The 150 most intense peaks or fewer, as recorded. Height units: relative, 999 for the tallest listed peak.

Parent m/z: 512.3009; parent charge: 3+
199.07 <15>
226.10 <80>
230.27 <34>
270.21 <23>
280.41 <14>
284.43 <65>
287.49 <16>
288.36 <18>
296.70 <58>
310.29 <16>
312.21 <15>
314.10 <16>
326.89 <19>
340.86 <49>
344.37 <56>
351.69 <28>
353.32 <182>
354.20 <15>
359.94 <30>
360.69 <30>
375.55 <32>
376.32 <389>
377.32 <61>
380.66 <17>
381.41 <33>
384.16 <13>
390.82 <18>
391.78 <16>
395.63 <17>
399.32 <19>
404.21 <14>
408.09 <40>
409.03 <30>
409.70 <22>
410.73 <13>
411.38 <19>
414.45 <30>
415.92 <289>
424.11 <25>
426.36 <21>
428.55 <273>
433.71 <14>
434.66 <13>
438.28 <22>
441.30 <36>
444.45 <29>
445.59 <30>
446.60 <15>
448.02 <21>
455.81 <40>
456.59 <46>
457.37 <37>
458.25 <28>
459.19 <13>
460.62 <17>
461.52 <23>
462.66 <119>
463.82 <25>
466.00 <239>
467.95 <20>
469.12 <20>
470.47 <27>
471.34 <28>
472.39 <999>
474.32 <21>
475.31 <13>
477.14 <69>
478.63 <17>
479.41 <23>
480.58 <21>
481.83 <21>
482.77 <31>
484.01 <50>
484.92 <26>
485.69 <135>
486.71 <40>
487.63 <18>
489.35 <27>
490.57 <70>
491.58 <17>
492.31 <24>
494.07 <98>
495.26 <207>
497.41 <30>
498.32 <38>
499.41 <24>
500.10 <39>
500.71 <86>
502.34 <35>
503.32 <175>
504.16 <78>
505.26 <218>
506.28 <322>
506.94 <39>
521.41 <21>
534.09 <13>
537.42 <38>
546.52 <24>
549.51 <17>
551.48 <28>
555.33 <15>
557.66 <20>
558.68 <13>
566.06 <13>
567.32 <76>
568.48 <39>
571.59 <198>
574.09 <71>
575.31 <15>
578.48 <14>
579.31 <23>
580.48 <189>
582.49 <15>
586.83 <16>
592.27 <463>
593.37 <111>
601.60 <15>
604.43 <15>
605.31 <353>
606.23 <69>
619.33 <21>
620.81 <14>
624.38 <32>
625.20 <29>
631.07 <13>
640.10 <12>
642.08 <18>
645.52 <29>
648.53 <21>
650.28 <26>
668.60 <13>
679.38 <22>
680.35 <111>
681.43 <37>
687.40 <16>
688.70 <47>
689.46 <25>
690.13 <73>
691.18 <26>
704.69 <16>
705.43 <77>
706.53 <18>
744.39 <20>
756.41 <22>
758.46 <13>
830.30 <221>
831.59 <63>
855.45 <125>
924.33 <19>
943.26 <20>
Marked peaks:
ion	m/z
y1 +K(+229.16)	376.32
y2 +E	505.26
y3 +S	592.27
y4 +L	705.43
y4^2	353.32
y6^2 +PQ	466.00
b2 +(+229.16)-DF	492.31
b3 +L	605.31
b5 +PQ	830.30
b5^2	415.92
b6^2 +L	472.39
b8^2 +SE	580.48
precursor-H2O^3	506.28
y1 iso1	377.32
y3 iso1	593.37
b3 iso1	606.23
y4 iso1	706.53
Peptide matches:
1. (+229.16)-DFLPQLSEK(+229.16): 99%
Modified residues: a TMT 6/10/11-plex tag on the N-terminus and a TMT 6/10/11-plex tag on K9 | Formula: C65[13C]8H117N13[15N]2O20 | Matched intensity: 46% | Organism: Homo sapiens | Residues whose order the peaks leave open: D1-F2, P4-Q5

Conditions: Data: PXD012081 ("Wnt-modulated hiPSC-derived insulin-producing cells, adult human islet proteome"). The sample was obtained from Homo sapiens. Recorded for this sample: run type: fraction series; material: hiPSC-derived pancreatic endocrine cells and adult pancreatic islets (mixed in TMT pool); extract: basic pH reversed-phase peptide fraction. The digesting enzyme was trypsin. Spectra were recorded on Orbitrap Fusion using CID fragmentation. Fragment masses are of low resolution, good to about 0.5 m/z.